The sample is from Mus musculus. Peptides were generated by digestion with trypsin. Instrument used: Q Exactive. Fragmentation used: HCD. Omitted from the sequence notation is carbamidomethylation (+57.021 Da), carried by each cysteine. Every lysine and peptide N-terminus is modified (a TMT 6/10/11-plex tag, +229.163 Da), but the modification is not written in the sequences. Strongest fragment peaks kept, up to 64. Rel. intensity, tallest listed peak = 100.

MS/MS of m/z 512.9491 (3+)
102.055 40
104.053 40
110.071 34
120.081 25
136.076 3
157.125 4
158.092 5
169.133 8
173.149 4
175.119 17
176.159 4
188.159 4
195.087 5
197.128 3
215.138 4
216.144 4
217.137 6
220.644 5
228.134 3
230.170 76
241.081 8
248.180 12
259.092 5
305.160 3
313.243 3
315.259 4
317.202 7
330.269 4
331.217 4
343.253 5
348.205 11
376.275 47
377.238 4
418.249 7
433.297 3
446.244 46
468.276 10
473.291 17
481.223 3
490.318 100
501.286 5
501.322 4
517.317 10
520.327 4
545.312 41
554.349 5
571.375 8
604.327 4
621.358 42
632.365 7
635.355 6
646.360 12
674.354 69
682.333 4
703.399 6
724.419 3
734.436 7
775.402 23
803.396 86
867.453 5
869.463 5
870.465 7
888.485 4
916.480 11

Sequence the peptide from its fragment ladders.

From precursor m/z 512.9491 and charge 3+, the neutral mass comes to 1535.825 Da.

y series, read from the C-terminus, beginning at water plus a proton (19.018):
y1 376.275: +357.257 = K(+229.16)
y2 490.318: +114.043 = N
y3 621.358: +131.040 = M
y4 734.436: +113.078 = L/I
Mass difference, last y ion to MH+: 802.40 = an unresolved gap

b series, N-terminal end first, starting from the mass of a proton (1.007):
b1 317.202: +316.195 = S with the terminal +229.16
b2 446.244: +129.042 = E
b3 545.312: +99.068 = V
b4 674.354: +129.042 = E
b5 803.396: +129.042 = E
b6 916.480: +113.084 = L/I
Last b ion to whole peptide (MH+, less water): 602.34 = an unresolved gap

We match the spectrum to SEVEELMNK, calculated mass 1535.827 Da. Telling L from I takes more than these masses.

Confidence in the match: secure
Marked peaks: Imm-E 102.055; Imm-M 104.053; cleaved tag 230.170; int EE-H2O 241.081; int EE 259.092; b1 317.202; y1 376.275; a2 418.249; b2 446.244; y2-NH3 473.291; y2 490.318; a3 517.317; b3 545.312; y3-NH3 604.327; y3 621.358; a4 646.360; b4 674.354; y4 734.436; a5 775.402; b5 803.396; a6 888.485; b6 916.480